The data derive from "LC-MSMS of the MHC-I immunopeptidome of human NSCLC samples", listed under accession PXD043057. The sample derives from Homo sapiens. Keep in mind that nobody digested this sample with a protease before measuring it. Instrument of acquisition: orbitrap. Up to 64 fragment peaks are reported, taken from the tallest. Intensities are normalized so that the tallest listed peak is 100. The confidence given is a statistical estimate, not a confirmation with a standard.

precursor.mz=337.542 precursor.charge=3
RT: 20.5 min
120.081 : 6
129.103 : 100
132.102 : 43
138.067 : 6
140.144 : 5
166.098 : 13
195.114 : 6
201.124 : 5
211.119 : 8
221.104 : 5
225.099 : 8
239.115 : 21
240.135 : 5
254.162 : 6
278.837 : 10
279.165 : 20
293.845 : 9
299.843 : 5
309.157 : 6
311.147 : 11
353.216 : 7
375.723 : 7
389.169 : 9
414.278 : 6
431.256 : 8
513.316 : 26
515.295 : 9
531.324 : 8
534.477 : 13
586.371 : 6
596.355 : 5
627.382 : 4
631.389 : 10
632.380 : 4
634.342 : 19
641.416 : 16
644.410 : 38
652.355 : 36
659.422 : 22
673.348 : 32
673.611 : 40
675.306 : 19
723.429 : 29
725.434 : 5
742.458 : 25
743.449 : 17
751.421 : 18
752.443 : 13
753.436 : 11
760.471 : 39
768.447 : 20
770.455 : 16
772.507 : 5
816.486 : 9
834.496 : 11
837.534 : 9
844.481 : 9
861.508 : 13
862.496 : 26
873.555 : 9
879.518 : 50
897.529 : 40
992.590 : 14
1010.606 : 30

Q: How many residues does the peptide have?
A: A total of 8 residues.

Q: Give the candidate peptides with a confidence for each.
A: {"HTKERVKL": "99%"}

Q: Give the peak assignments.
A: 132.102 y1+, 211.119 a2+, 221.104 b2-H2O+, 239.115 b2+, 431.256 b7-H2O++, 513.316 int. KERV, 515.295 int. TKER, 627.382 y5-NH3+, 634.342 b5-H2O+, 644.410 y5+, 652.355 b5+, 723.429 a6+, 751.421 b6+, 772.507 y6+, 861.508 b7-H2O+, 862.496 b7-NH3+, 873.555 y7+, 879.518 b7+

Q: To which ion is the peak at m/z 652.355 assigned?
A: The annotation at m/z 652.355 is b5+, which stands for the first 5 residues (HTKER), charge 1+.